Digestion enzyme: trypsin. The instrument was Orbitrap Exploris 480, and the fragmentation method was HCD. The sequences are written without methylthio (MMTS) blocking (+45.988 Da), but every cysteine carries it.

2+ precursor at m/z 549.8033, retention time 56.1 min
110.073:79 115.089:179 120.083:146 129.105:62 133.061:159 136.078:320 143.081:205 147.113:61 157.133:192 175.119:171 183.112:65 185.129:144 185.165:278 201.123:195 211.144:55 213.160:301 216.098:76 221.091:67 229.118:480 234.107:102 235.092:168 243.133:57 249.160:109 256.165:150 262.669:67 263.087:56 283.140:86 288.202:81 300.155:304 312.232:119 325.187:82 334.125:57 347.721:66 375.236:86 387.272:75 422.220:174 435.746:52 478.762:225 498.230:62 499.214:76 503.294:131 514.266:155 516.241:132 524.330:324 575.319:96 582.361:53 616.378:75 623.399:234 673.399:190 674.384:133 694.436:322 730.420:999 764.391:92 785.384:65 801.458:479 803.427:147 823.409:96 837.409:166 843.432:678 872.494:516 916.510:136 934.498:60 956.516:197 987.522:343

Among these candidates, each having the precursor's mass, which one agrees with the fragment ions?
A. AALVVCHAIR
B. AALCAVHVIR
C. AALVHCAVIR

B; AALCAVHVIR.

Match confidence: 99%
Marked peaks: 175.119 [y(1)], 288.202 [y(2)], 387.272 [y(3)], 524.330 [y(4)], 623.399 [y(5)], 694.436 [y(6)], 347.721 [y(6)^2], 843.432 [y(7)], 422.220 [y(7)^2], 956.516 [y(8)], 478.762 [y(8)^2], 143.081 [b(2)], 256.165 [b(3)], 115.089 [a(2)], 334.125 [int. ALC], 110.073 [H immonium]